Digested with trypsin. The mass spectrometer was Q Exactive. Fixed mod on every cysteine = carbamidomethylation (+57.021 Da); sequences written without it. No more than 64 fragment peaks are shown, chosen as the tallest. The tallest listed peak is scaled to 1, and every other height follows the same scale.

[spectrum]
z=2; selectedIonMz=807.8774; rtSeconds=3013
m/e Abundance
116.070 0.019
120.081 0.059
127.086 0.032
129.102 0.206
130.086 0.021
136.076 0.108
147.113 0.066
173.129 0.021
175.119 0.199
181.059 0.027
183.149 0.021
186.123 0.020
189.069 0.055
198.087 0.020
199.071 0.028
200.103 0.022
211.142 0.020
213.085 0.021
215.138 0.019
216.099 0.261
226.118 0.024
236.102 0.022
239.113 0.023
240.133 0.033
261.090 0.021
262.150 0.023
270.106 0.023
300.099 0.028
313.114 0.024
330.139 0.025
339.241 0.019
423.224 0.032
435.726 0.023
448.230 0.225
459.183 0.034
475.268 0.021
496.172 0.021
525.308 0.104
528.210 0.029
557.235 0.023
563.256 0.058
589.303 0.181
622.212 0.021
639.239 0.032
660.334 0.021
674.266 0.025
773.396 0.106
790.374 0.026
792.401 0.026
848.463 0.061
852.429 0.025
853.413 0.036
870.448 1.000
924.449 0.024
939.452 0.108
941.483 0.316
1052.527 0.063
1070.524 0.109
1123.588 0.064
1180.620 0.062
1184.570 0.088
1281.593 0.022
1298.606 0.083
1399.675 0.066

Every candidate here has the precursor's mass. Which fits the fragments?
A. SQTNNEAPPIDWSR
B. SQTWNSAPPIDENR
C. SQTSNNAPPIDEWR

Answer: A (SQTNNEAPPIDWSR). Totals of matched b and y ions: 14 for A, 4 for B and 4 for C.

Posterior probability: 0.99
Fragment matches: 175.119 -> y1 | 183.149 -> internal-PI-28 | 198.087 -> b2-18 | 199.071 -> b2-17 | 211.142 -> internal-PI | 216.099 -> b2 | 262.150 -> y2 | 330.139 -> internal-TNN | 423.224 -> internal-PPID | 435.726 -> y7^2+ | 448.230 -> y3 | 459.183 -> internal-TNNE | 528.210 -> b5-17 | 563.256 -> y4 | 674.266 -> b6 | 773.396 -> y6 | 852.429 -> y7-18 | 853.413 -> y7-17 | 870.448 -> y7 | 924.449 -> y8-17 | 941.483 -> y8 | 1052.527 -> y9-18 | 1070.524 -> y9 | 1184.570 -> y10 | 1281.593 -> y11-17 | 1298.606 -> y11 | 1399.675 -> y12